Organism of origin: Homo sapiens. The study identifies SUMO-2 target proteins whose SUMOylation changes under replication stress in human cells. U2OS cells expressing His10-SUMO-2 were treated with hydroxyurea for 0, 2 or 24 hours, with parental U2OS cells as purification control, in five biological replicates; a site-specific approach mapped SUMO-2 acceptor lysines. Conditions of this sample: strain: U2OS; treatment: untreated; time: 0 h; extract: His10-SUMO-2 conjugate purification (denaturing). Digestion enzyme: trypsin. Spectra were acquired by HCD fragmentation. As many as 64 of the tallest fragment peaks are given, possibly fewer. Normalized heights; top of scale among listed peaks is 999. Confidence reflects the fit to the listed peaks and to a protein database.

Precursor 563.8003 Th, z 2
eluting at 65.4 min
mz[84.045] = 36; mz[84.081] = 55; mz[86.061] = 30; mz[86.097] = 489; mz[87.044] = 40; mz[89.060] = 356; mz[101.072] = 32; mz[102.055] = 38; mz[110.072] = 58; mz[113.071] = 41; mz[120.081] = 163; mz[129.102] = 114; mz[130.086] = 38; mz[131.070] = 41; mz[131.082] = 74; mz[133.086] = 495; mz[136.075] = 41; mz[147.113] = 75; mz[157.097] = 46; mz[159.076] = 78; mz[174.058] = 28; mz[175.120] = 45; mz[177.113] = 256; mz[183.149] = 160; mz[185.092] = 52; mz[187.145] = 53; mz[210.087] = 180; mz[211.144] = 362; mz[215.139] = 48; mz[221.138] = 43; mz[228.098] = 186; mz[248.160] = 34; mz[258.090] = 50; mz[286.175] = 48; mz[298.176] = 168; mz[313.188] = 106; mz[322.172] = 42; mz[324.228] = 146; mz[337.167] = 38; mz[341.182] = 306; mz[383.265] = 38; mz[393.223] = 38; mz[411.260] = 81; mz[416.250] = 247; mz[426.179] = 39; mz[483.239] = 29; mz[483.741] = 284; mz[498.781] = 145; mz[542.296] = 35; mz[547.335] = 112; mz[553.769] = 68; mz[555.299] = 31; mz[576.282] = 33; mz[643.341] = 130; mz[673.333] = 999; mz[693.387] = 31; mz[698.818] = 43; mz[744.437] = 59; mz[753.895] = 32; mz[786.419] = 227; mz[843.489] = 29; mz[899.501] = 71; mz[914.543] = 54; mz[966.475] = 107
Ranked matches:
1. [Carbamyl]-SPLLPC[Carbamidomethyl]PATK, 99%
Error: +0.7 ppm
Share of listed intensity explained: 54%
Protein: Zinc finger protein 106 (ZNF106, Q9H2Y7)
Taxon: Homo sapiens
Observed mass: 1125.586 Da
Assignments:
mz[84.045] = 36 = unknown; mz[84.081] = 55 = imm(K-NH3); mz[86.061] = 30 = unknown; mz[86.097] = 489 = imm(L/I); mz[87.044] = 40 = unknown; mz[89.060] = 356 = unknown; mz[101.072] = 32 = unknown; mz[102.055] = 38 = unknown; mz[110.072] = 58 = unknown; mz[113.071] = 41 = unknown; mz[120.081] = 163 = unknown; mz[129.102] = 114 = y(1)-H2O; mz[130.086] = 38 = y(1)-NH3; mz[131.070] = 41 = unknown; mz[131.082] = 74 = unknown; mz[133.086] = 495 = unknown; mz[136.075] = 41 = unknown; mz[147.113] = 75 = y(1); mz[157.097] = 46 = unknown; mz[159.076] = 78 = unknown; mz[174.058] = 28 = unknown; mz[175.120] = 45 = unknown; mz[177.113] = 256 = unknown; mz[183.149] = 160 = internal-PL-CO; mz[185.092] = 52 = unknown; mz[187.145] = 53 = unknown; mz[210.087] = 180 = b(2)-H2O; mz[211.144] = 362 = internal-PL; mz[215.139] = 48 = unknown; mz[221.138] = 43 = unknown; mz[228.098] = 186 = b(2); mz[248.160] = 34 = y(2); mz[258.090] = 50 = internal-PC[Carbamidomethyl]; mz[286.175] = 48 = unknown; mz[298.176] = 168 = unknown; mz[313.188] = 106 = a(3); mz[322.172] = 42 = unknown; mz[324.228] = 146 = internal-PLL; mz[337.167] = 38 = y(6)^2; mz[341.182] = 306 = b(3); mz[383.265] = 38 = unknown; mz[393.223] = 38 = unknown; mz[411.260] = 81 = unknown; mz[416.250] = 247 = y(4); mz[426.179] = 39 = internal-PC[Carbamidomethyl]PA; mz[483.239] = 29 = unknown; mz[483.741] = 284 = unknown; mz[498.781] = 145 = y(9)^2; mz[542.296] = 35 = unknown; mz[547.335] = 112 = unknown; mz[553.769] = 68 = unknown; mz[555.299] = 31 = unknown; mz[576.282] = 33 = y(5); mz[643.341] = 130 = unknown; mz[673.333] = 999 = y(6); mz[693.387] = 31 = unknown; mz[698.818] = 43 = unknown; mz[744.437] = 59 = unknown; mz[753.895] = 32 = unknown; mz[786.419] = 227 = y(7); mz[843.489] = 29 = unknown; mz[899.501] = 71 = y(8); mz[914.543] = 54 = unknown; mz[966.475] = 107 = unknown